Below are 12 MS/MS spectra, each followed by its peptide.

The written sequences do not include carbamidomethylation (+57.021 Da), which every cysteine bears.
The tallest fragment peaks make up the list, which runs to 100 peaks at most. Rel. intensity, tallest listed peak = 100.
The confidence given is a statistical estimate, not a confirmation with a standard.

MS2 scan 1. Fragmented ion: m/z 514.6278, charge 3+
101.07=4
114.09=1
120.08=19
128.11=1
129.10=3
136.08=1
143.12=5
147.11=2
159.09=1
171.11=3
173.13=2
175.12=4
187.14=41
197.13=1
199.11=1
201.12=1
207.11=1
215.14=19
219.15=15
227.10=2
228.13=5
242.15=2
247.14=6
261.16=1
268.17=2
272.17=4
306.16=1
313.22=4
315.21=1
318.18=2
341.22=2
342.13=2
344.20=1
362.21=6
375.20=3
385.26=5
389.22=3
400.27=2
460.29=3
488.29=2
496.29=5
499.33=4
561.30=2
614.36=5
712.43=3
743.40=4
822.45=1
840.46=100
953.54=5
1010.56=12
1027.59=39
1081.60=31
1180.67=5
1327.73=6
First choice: TLFVAGLPEDVKPR [99%]
Mods: none; Calculated mass: 1540.8613 Da; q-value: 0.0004; Protein: U2 small nuclear ribonucleoprotein B'' isoform X1 (LOC107797132, A0A1S4AFS6); Order not shown by the fragments: T1-L2
Annotated peaks: 120.08: immonium F; 143.12: int VA-CO; 171.11: int VA; 175.12: y1; 187.14: a2; 197.13: b2-H2O; 199.11: int PE-CO; 215.14: b2; 219.15: int FV-CO; 227.10: int PE; 228.13: int VAG; 242.15: int AGL; 247.14: int FV; 261.16: int LF; 268.17: int GLP; 272.17: y2; 318.18: int FVA; 341.22: int VAGL; 342.13: int PED; 344.20: b3-H2O; 362.21: b3; 375.20: int FVAG; 400.27: y3; 499.33: y4; 614.36: y5; 743.40: y6; 822.45: y7-H2O; 840.46: y7; 953.54: y8; 1010.56: y9; 1081.60: y10; 1180.67: y11; 1327.73: y12

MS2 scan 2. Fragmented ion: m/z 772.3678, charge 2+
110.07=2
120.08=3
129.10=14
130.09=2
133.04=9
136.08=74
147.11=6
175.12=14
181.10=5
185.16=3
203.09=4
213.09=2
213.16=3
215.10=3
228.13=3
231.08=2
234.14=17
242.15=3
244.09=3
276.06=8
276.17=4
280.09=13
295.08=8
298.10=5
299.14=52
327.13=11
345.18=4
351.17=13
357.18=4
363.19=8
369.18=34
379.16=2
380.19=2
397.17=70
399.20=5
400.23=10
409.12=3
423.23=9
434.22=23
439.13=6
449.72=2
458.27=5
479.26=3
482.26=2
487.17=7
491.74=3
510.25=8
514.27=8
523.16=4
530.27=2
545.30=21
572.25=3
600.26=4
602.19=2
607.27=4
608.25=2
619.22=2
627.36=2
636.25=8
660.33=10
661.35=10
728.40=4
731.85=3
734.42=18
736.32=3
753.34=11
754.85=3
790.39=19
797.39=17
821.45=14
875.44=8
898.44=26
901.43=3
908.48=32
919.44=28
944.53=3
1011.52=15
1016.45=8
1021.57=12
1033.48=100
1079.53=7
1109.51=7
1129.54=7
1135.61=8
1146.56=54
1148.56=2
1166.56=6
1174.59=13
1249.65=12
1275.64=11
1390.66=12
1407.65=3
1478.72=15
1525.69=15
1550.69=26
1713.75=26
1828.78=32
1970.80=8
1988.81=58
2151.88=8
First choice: VDYSGFM[+15.9949]TINPQR [90%]
Mods: oxidation on M7; Calculated mass: 1542.7137 Da; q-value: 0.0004; Order not shown by the fragments: V1-D2, G5-F6, P11-Q12
Annotated peaks: 120.08: immonium F; 136.08: immonium Y; 175.12: y1; 215.10: b2; 400.23: y3; 514.27: y4; 627.36: y5; 728.40: y6; 875.44: y7; 1079.53: y9; 1148.56: y10-H2O; 1166.56: y10

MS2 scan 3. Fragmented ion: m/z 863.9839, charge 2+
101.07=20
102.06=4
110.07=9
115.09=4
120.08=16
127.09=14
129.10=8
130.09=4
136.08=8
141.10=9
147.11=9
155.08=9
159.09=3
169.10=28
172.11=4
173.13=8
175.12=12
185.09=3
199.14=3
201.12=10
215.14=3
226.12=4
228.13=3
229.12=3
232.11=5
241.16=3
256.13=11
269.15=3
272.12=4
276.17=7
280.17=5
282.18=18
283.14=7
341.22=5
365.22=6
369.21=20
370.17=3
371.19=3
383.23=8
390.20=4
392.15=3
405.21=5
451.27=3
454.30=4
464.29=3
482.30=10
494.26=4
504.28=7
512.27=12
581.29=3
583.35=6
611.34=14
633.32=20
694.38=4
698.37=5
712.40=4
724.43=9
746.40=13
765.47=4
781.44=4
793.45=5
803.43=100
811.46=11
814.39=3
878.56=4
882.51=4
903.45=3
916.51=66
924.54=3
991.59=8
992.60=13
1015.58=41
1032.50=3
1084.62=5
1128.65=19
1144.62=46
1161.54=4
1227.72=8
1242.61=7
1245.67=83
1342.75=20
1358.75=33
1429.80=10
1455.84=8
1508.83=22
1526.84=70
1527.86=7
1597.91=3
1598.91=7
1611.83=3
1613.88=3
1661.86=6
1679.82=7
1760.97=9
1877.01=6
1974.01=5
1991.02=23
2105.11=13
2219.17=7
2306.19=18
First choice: LSPALTEVLGIEVETR [99%]
Mods: none; Calculated mass: 1725.9513 Da; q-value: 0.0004; Order not shown by the fragments: none
Annotated peaks: 102.06: immonium E; 141.10: int PA-CO; 169.10: int PA; 173.13: a2; 175.12: y1; 185.09: int SP; 201.12: b2; 215.14: int LT; 229.12: int EV; 256.13: int SPA; 276.17: y2; 280.17: b3-H2O; 282.18: int PAL; 341.22: a4; 369.21: b4; 383.23: int PALT; 405.21: y3; 454.30: a5; 464.29: b5-H2O; 482.30: b5; 504.28: y4; 512.27: int PALTE; 583.35: b6; 611.34: int PALTEV; 633.32: y5; 694.38: b7-H2O; 712.40: b7; 746.40: y6; 793.45: b8-H2O; 803.43: y7; 811.46: b8; 916.51: y8; 924.54: b9; 1015.58: y9; 1144.62: y10; 1245.67: y11; 1358.75: y12; 1429.80: y13; 1508.83: y14-H2O; 1526.84: y14; 1613.88: y15

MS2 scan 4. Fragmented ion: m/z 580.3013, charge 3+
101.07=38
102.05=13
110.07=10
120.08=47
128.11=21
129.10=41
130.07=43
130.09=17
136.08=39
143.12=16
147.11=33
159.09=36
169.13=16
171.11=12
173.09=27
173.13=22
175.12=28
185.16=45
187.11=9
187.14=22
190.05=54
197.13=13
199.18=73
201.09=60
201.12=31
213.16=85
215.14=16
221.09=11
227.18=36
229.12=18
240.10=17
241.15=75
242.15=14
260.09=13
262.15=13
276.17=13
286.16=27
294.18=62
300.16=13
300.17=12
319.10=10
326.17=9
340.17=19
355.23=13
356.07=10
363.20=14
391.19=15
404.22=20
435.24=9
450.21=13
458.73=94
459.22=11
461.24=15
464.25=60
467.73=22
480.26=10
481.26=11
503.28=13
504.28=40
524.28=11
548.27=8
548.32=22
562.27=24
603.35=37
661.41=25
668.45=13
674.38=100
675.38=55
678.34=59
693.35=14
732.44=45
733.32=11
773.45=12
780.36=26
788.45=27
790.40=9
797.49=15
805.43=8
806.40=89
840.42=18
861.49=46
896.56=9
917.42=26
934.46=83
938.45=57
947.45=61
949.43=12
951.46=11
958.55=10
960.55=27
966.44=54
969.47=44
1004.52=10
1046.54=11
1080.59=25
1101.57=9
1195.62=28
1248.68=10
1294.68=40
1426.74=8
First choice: LTQHEGNWVAVLESR [99%]
Mods: none; Calculated mass: 1737.8798 Da; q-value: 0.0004; Order not shown by the fragments: L1-T2, Q3-H4, E5-N7
Annotated peaks: 101.07: immonium Q; 102.05: immonium E; 110.07: immonium H; 159.09: immonium W; 175.12: y1; 187.14: a2; 197.13: b2-H2O; 215.14: b2; 262.15: y2; 326.17: b3-NH3; 391.19: y3; 480.26: b4; 504.28: y4; 603.35: y5; 674.38: y6; 773.45: y7; 780.36: b7; 938.45: a8; 966.44: b8

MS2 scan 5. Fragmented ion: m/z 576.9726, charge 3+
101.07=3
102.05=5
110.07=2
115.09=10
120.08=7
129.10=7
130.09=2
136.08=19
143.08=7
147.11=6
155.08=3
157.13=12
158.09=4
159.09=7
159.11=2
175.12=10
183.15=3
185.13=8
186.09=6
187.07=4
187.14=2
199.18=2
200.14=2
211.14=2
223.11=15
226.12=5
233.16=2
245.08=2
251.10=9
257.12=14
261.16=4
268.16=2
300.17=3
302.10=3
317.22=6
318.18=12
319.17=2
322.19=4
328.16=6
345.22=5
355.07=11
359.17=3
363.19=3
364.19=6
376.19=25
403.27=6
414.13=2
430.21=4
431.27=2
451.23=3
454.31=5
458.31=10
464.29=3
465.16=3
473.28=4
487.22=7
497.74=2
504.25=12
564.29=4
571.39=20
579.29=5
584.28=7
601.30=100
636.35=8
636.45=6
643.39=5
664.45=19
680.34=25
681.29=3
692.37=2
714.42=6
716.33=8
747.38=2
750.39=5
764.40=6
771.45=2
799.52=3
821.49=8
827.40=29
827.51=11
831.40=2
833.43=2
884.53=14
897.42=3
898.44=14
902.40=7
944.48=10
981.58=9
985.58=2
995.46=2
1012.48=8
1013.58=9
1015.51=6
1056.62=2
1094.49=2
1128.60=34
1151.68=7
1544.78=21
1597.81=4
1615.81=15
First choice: LAIRPIYGEDPQGGSR [99%]
Mods: none; Calculated mass: 1727.8955 Da; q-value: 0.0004; Protein: Nuclear pore complex protein gp210a (Nbgp210a, W6JLF3); Order not shown by the fragments: I3-R4, P5-I6, G14-S15
Annotated peaks: 101.07: immonium Q; 102.05: immonium E; 136.08: immonium Y; 157.13: a2; 158.09: y1-NH3; 175.12: y1; 183.15: int PI-CO; 185.13: b2; 186.09: int QG; 187.07: int GE; 211.14: int PI; 226.12: int PQ; 245.08: int ED; 302.10: int GED; 319.17: y3; 359.17: y4-NH3; 376.19: y4; 454.31: b4; 465.16: int YGED; 487.22: y5-NH3; 504.25: y5; 584.28: y6-NH3; 601.30: y6; 636.45: a6; 664.45: b6; 716.33: y7; 799.52: a7; 827.51: b7; 884.53: b8; 902.40: y9; 985.58: a9; 1013.58: b9; 1128.60: b10; 1544.78: y14; 1597.81: y15-H2O; 1615.81: y15

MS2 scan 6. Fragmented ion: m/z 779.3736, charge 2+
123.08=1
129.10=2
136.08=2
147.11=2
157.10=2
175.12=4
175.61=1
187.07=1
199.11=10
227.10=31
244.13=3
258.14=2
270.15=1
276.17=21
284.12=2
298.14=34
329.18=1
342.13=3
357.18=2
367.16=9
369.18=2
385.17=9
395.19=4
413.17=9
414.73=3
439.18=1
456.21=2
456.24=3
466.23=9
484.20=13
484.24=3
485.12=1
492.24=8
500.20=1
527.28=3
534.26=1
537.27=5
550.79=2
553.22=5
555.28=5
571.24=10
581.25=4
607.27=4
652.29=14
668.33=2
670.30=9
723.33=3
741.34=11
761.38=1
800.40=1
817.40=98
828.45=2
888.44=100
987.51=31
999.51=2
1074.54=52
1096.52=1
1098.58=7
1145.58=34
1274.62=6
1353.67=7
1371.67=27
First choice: ADPEASVAPIDTDTR [99%]
Mods: none; Calculated mass: 1556.7318 Da; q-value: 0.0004; Order not shown by the fragments: A1-D2, P9-I10, T12-D13
Annotated peaks: 175.12: y1; 187.07: b2; 199.11: int PE-CO; 227.10: int PE; 258.14: int ASV; 276.17: y2; 284.12: b3; 298.14: int PEA; 329.18: int ASVA; 342.13: int DPE; 385.17: a4; 413.17: b4; 456.21: a5; 484.20: b5; 484.24: int PEASV; 492.24: y4; 553.22: b6-H2O; 555.28: int PEASVA; 571.24: b6; 607.27: y5; 652.29: b7-H2O; 670.30: b7; 723.33: b8-H2O; 741.34: b8; 817.40: y7; 888.44: y8; 987.51: y9; 1074.54: y10; 1145.58: y11; 1274.62: y12; 1353.67: y13-H2O; 1371.67: y13

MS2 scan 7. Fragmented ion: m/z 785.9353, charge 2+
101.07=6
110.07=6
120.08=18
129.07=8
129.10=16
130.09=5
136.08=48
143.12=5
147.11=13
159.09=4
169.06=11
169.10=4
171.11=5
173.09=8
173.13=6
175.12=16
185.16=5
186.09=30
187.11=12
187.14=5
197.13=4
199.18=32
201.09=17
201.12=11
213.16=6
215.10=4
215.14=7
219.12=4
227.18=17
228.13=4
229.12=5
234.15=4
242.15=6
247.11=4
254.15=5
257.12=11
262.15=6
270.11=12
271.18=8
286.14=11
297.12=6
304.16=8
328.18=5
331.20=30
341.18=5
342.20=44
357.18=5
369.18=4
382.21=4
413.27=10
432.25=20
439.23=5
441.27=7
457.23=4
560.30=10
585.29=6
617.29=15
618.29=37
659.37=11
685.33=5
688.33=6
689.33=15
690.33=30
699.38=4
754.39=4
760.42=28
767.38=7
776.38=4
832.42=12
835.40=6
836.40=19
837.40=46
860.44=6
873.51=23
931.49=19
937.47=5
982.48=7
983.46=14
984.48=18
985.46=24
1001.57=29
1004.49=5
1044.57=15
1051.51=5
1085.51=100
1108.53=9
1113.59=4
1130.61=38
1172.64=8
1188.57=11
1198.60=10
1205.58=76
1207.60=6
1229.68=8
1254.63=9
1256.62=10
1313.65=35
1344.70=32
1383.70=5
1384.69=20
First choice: LLDVEQLTVQTPSK [99%]
Mods: none; Calculated mass: 1569.8614 Da; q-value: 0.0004; Order not shown by the fragments: none
Annotated peaks: 101.07: immonium Q; 129.10: y1-H2O; 130.09: y1-NH3; 147.11: y1; 199.18: a2; 227.18: b2; 234.15: y2; 286.14: int TPS; 328.18: int LDV; 331.20: y3; 342.20: b3; 357.18: int VEQ; 413.27: a4; 432.25: y4; 441.27: b4; 457.23: int LDVE; 560.30: y5; 659.37: y6; 760.42: y7; 873.51: y8; 1001.57: y9; 1113.59: y10-NH3; 1130.61: y10; 1229.68: y11; 1344.70: y12

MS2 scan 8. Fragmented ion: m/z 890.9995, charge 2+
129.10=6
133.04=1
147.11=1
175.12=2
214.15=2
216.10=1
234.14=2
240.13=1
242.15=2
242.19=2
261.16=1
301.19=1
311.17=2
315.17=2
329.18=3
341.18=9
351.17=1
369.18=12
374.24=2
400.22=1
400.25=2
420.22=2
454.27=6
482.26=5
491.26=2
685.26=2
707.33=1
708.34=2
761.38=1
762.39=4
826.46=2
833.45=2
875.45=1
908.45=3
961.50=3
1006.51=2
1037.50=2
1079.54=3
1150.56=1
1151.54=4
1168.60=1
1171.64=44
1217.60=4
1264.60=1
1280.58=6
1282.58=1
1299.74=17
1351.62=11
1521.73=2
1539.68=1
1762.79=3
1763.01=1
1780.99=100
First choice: [-17.0265]-QGSLIKPIQQTTGASIR [90%]
Mods: cyclisation to pyroglutamate on the N-terminus; Calculated mass: 1779.9843 Da; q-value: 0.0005; Order not shown by the fragments: Q1-L4, P7-I8, Q10-I16
Annotated peaks: 175.12: y1; 216.10: int GAS; 329.18: int GASI; 341.18: a4; 351.17: b4-H2O; 369.18: b4; 454.27: a5; 482.26: b5; 833.45: y8; 961.50: y9; 1171.64: y11; 1299.74: y12; 1780.99: parent

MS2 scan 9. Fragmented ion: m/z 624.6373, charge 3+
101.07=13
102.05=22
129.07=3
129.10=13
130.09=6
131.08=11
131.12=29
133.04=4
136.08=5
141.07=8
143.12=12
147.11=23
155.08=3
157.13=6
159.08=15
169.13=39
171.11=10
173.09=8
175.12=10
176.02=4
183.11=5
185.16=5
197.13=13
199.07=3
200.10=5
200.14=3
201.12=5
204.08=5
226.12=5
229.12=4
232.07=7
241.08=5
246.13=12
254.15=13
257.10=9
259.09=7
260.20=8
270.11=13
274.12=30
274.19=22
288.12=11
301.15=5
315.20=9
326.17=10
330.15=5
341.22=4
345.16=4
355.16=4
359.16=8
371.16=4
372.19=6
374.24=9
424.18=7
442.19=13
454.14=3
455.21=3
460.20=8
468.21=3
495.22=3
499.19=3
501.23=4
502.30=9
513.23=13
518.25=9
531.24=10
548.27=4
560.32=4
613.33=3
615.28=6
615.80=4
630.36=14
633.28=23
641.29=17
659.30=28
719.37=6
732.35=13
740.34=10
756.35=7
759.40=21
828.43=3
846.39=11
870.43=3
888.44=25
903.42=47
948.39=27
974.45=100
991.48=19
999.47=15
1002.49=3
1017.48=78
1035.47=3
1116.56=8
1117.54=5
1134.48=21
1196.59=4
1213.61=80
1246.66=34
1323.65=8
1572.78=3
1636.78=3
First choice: ASEATAQPVEEEQQNIK [99%]
Mods: none; Calculated mass: 1870.8908 Da; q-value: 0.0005; Protein: UBP1-associated protein 2B (LOC107796082, A0A1S4AC92); Order not shown by the fragments: A1-S2
Annotated peaks: 101.07: immonium Q; 102.05: immonium E; 129.10: y1-H2O; 130.09: y1-NH3; 131.08: a2; 141.07: b2-H2O; 147.11: y1; 159.08: b2; 260.20: y2; 270.11: b3-H2O; 288.12: b3; 301.15: int TAQ; 326.17: int PVE; 359.16: b4; 372.19: int ATAQ; 374.24: y3; 442.19: b5-H2O; 455.21: int PVEE; 460.20: b5; 502.30: y4; 513.23: b6-H2O; 531.24: b6; 613.33: y5-NH3; 630.36: y5; 641.29: b7-H2O; 659.30: b7; 756.35: b8; 759.40: y6; 870.43: y7-H2O; 888.44: y7; 999.47: y8-H2O; 1017.48: y8; 1116.56: y9; 1213.61: y10; 1323.65: y11-H2O

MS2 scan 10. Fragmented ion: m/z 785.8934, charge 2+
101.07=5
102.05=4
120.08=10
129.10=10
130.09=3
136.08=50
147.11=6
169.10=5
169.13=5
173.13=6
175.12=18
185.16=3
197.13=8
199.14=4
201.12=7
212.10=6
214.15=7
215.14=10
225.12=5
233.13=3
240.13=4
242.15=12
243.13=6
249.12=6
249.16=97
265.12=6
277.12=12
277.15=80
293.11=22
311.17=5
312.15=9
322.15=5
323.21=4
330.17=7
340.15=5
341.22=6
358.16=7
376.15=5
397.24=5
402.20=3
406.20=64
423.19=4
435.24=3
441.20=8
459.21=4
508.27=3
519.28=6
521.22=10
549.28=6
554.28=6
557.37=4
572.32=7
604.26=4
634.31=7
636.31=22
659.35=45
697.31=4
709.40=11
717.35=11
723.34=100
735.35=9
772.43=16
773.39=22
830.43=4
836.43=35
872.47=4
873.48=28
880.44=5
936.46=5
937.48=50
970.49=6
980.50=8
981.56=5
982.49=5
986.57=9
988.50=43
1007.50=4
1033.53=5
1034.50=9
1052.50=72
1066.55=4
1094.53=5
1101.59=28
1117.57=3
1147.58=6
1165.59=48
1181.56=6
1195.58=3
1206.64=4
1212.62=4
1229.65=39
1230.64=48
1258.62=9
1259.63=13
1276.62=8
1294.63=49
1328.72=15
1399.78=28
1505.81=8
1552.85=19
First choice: LYELDTISSNIM[+15.9949]R [99%]
Mods: oxidation on M12; Calculated mass: 1569.7709 Da; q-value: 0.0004; Order not shown by the fragments: L1-Y2
Annotated peaks: 102.05: immonium E; 136.08: immonium Y; 173.13: int IS-CO; 175.12: y1; 197.13: int TI-H2O; 201.12: int IS; 215.14: int TI; 225.12: int EL-H2O; 243.13: int EL; 249.16: a2; 265.12: int YE-CO; 277.15: b2; 293.11: int YE; 312.15: int LDT-H2O; 322.15: y2; 330.17: int LDT; 340.15: int ELD-H2O; 358.16: int ELD; 402.20: int ISSN; 406.20: b3; 435.24: y3; 459.21: int ELDT; 519.28: b4; 521.22: int YELD; 549.28: y4; 572.32: y5-CH4SO; 634.31: b5; 636.31: y5; 659.35: y6-CH4SO; 717.35: b6-H2O; 723.34: y6; 735.35: b6; 772.43: y7-CH4SO; 830.43: b7-H2O; 836.43: y7; 873.48: y8-CH4SO; 937.48: y8; 988.50: y9-CH4SO; 1034.50: y9-H2O; 1052.50: y9; 1101.59: y10-CH4SO; 1147.58: y10-H2O; 1165.59: y10; 1276.62: y11-H2O; 1294.63: y11

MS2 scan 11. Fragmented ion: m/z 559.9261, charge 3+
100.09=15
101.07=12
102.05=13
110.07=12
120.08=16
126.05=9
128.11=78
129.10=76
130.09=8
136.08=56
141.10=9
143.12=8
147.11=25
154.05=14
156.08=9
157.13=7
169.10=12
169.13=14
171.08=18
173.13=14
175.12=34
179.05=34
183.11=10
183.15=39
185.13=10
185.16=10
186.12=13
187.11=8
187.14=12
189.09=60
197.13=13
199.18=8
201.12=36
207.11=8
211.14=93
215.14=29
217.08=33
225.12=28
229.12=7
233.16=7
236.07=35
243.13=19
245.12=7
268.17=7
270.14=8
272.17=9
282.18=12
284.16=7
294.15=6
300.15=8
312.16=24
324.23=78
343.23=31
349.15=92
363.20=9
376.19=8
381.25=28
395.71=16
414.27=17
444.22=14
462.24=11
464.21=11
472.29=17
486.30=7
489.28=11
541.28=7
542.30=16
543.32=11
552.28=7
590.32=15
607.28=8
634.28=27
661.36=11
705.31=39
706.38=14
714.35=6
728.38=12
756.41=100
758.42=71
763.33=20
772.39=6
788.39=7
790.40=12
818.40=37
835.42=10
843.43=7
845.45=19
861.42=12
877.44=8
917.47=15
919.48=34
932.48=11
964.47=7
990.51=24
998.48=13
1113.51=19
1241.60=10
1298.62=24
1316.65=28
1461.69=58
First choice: SEYGKDYEYEAPVK [99%]
Mods: none; Calculated mass: 1676.7570 Da; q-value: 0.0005; Order not shown by the fragments: S1-E2, P12-V13
Annotated peaks: 102.05: immonium E; 129.10: y1-H2O; 130.09: y1-NH3; 136.08: immonium Y; 147.11: y1; 189.09: a2; 217.08: b2; 343.23: y3; 414.27: y4; 543.32: y5; 706.38: y6; 818.40: y7-NH3; 835.42: y7; 998.48: y8; 1113.51: y9; 1241.60: y10; 1298.62: y11; 1461.69: y12

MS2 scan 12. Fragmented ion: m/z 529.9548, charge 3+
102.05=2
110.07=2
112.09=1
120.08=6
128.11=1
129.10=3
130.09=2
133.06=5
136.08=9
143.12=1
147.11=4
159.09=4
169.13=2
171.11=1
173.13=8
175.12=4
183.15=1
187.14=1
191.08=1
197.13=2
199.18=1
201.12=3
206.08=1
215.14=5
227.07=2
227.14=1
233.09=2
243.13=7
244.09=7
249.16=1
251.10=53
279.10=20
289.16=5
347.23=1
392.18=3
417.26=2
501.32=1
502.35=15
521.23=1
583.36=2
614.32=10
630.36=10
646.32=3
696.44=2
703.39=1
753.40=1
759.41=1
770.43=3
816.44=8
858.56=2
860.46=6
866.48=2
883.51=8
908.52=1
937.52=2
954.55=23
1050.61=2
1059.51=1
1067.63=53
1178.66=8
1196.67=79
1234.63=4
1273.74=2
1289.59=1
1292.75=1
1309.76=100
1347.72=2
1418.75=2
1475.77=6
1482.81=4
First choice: DYLELALRPVEGGR [99%]
Mods: none; Calculated mass: 1586.8417 Da; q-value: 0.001; Order not shown by the fragments: D1-Y2, P9-E11
Annotated peaks: 102.05: immonium E; 112.09: immonium R-NH3; 136.08: immonium Y; 169.13: int PV-CO; 175.12: y1; 197.13: int PV; 215.14: int LE-CO; 243.13: int LE; 244.09: int EGG; 251.10: a2; 279.10: b2; 289.16: y3; 392.18: b3; 521.23: b4; 614.32: y6; 753.40: y7-NH3; 770.43: y7; 866.48: y8-NH3; 883.51: y8; 937.52: y9-NH3; 954.55: y9; 1050.61: y10-NH3; 1067.63: y10; 1178.66: y11-H2O; 1196.67: y11; 1309.76: y12

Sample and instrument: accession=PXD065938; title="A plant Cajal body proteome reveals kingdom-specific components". The sample was sourced from Nicotiana benthamiana. Enzyme: trypsin. Note that fragments of known charge are reported as if singly charged.